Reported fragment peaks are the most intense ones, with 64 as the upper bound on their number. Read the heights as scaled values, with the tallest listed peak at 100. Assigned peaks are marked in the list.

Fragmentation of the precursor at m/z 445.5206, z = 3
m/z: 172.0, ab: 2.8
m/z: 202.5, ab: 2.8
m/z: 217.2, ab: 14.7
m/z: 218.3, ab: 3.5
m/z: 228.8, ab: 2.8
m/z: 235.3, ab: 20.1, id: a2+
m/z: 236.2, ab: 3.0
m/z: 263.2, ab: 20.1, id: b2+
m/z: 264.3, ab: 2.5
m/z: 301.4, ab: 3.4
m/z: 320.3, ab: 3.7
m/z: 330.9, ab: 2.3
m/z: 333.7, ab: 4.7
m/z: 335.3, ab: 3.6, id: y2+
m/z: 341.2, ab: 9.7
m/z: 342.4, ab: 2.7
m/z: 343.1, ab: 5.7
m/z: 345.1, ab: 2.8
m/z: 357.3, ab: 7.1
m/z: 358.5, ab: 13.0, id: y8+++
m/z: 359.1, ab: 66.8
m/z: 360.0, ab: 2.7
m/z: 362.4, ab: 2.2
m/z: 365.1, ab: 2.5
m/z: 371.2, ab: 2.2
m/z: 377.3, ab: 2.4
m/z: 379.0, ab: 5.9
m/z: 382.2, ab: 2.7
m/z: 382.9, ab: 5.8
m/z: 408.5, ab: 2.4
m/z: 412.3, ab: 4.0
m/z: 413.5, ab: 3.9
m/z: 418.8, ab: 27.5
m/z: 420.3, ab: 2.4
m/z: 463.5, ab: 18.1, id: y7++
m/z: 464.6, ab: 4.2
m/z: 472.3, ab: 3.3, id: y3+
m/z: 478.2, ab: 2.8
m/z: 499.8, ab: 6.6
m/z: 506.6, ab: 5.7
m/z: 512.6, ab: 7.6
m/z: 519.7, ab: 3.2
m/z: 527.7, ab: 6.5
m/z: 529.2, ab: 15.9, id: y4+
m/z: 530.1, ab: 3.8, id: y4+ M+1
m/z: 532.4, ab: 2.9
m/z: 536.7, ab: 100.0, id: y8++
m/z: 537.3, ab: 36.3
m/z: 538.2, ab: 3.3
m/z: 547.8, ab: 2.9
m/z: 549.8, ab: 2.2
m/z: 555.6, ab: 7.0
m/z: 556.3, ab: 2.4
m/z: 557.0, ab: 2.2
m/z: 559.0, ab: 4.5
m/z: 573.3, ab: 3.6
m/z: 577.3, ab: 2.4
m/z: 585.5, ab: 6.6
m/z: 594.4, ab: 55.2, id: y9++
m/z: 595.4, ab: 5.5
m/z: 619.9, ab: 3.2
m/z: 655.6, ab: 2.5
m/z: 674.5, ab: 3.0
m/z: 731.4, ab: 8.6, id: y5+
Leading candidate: FDFGHW(+15.99)GHC(+57.02)R
Probability correct: 55%
Alternatives: FDFGH(+15.99)WGHC(+57.02)R (prob. 15%)
The doubt is over which residue is modified.
Observed mass: 1333.540 Da

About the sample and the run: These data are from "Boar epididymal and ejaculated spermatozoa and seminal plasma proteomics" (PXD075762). Species sampled: Sus scrofa domesticus. Conditions of this sample: strain: Pietrain; material: ejaculated spermatozoa; health: mature fertile; fraction: gel band 19; extract: SDS extraction, SDS-PAGE in-gel tryptic digest. Digested with trypsin. Acquisition details: instrument LTQ Orbitrap Velos, fragmentation CID. Expect fragment mass errors of up to 0.5 m/z.